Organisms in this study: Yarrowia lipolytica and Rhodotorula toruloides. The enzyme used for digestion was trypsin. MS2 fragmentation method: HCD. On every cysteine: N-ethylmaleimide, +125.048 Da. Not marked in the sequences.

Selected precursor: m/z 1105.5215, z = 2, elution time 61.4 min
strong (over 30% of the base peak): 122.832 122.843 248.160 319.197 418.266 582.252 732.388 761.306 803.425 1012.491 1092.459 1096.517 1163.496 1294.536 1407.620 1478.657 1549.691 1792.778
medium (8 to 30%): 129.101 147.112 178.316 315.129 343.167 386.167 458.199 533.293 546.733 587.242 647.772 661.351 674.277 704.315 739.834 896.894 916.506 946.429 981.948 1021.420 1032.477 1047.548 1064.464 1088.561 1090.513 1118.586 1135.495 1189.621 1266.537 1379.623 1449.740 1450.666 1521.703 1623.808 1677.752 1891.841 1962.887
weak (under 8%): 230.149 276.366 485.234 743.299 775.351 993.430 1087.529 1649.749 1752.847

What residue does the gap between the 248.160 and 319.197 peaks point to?
For a gap of 71.037, the match is alanine (A), with residue mass 71.037.

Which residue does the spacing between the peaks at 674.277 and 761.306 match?
The separation is 87.029, consistent with serine (S) at residue mass 87.032.

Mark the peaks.
147.112 is y1 +K | 248.160 is y2 +T | 319.197 is y3 +A | 418.266 is y4 +V | 533.293 is y5 +D | 661.351 is y6 +Q | 732.388 is y7 +A | 803.425 is y8 +A | 916.506 is y9 +L | 1047.548 is y10 +M | 1118.586 is y11 +A | 1189.621 is y12 +A | 1449.740 is y14 +PY | 1623.808 is y16 +SS | 1752.847 is y17 +E | 1012.491 is y19++ +RD | 458.199 is b4 | 587.242 is b5 +E | 674.277 is b6 +S | 761.306 is b7 +S | 1021.420 is b9 +PY | 1092.459 is b10 +A | 546.733 is b10++ | 1163.496 is b11 +A | 582.252 is b11++ | 1294.536 is b12 +M | 647.772 is b12++ | 1407.620 is b13 +L | 704.315 is b13++ | 1478.657 is b14 +A | 739.834 is b14++ | 1549.691 is b15 +A | 775.351 is b15++ | 1677.752 is b16 +Q | 1792.778 is b17 +D | 896.894 is b17++ | 1891.841 is b18 +V | 946.429 is b18++ | 1962.887 is b19 +A | 981.948 is b19++ | 1032.477 is b20++ +T | 129.101 is y1-H2O | 230.149 is y2-H2O | 743.299 is b7-H2O | 993.430 is a9 | 1064.464 is a10 | 1135.495 is a11 | 1266.537 is a12 | 1379.623 is a13 | 1450.666 is a14 | 1521.703 is a15 | 1649.749 is a16 | 1096.517 is prec-H2O++ | 315.129 is internal AQD | 386.167 is internal AAQD

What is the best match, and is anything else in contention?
{"ADRDESSPYAAMLAAQDVATK": "99%"}

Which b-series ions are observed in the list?
b4, b5, b6, b7, b9, b10, b11, b12, b13, b14, b15, b16, b17, b18, b19 and b20.

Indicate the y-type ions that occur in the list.
y1, y2, y3, y4, y5, y6, y7, y8, y9, y10, y11, y12, y14, y16, y17 and y19.

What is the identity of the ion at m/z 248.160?
Peak at m/z 248.160, assigned y2: the last 2 residues (TK), charge 1+.